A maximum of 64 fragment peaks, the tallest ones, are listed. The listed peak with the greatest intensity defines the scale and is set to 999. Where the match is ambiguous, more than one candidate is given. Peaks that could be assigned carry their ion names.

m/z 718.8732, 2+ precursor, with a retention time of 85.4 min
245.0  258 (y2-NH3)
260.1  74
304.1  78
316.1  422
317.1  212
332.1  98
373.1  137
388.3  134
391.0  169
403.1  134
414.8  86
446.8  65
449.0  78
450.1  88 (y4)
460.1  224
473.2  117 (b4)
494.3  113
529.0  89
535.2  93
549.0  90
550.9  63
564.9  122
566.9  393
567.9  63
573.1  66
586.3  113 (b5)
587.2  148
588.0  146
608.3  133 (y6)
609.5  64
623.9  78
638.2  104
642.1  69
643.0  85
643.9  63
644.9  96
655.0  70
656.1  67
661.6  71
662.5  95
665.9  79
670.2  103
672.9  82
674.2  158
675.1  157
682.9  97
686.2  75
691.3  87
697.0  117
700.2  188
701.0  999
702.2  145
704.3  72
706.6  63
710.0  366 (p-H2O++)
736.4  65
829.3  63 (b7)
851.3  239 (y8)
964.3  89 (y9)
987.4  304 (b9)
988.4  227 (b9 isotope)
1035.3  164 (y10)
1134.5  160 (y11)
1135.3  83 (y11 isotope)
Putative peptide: [Delta:H(2)C(2)]-YIVALDQGTTSSR
How sure: probable
Matched intensity: 27%
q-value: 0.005
Source protein: Glycerol kinase (glpK, P0A6F4)
Location: 6-18

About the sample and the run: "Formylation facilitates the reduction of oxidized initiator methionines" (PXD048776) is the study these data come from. The material is from Escherichia coli. Protein digestion was performed with trypsin. Ion dissociation was performed by CID. Low-resolution MS/MS; allow 0.5 m/z on fragment masses.